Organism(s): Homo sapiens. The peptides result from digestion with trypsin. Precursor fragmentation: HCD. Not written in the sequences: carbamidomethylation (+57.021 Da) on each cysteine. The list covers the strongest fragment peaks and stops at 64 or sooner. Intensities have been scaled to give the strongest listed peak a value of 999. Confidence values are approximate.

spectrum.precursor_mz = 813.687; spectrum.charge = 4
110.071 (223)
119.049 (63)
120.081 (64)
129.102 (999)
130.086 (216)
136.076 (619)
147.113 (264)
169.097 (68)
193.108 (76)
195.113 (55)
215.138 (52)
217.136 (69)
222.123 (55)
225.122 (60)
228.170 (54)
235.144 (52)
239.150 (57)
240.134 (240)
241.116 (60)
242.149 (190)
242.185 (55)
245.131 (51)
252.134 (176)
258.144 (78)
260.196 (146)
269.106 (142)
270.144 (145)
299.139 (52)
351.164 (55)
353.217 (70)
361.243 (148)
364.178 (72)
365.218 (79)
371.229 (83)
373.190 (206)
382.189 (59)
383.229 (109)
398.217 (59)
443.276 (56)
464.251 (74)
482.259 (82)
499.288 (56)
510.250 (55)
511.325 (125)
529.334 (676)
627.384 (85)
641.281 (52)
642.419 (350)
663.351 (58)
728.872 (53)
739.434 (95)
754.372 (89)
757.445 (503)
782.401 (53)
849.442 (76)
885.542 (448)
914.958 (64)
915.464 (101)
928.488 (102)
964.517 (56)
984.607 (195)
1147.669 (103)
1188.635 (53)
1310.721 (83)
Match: KELQKWDFIHMIQMLYYVKDIPATLK, firm, 99%
PTMs: none
Theoretical neutral mass: 3250.7287 Da
Share of listed intensity explained: 89%
Bonds covered: 20 of 25
Species: Homo sapiens
Neutral mass: 3250.719 Da
Residues the ladder does not order: K1-E2, W6-D7, F8-I9, I12-Q13, P22-A23
Peak labels:
- y1, 147.113
- y2, 260.196
- y3, 361.243
- y5, 529.334
- y6, 642.419
- y7, 757.445
- y8, 885.542
- y8^2, 443.276
- y9, 984.607
- y10, 1147.669
- y10^3, 383.229
- y11, 1310.721
- b2, 258.144
- b3, 371.229
- b4, 499.288
- b5, 627.384
- b7, 928.488
- b9, 1188.635
- b10^2, 663.351
- b11^2, 728.872
- b13^2, 849.442
- b14^2, 914.958
- y1-H2O, 129.102
- y1-NH3, 130.086
- y2-H2O, 242.185
- y5-H2O, 511.325
- y7-H2O, 739.434
- b2-H2O, 240.134
- b2-NH3, 241.116
- b3-H2O, 353.217
- b4-NH3, 482.259
- int. PA, 169.097
- int. TL, 215.138
- int. MI-CO, 217.136
- int. VK, 228.170
- int. LQ, 242.149
- int. MI, 245.131
- int. PAT-H2O, 252.134
- int. HM, 269.106
- int. PAT, 270.144
- int. MIQ, 373.190
- int. IHM, 382.189
- int. FIH, 398.217
- int. HMIQ, 510.250
- imm. H, 110.071
- imm. F, 120.081
- imm. Y, 136.076
- b14^2 13C, 915.464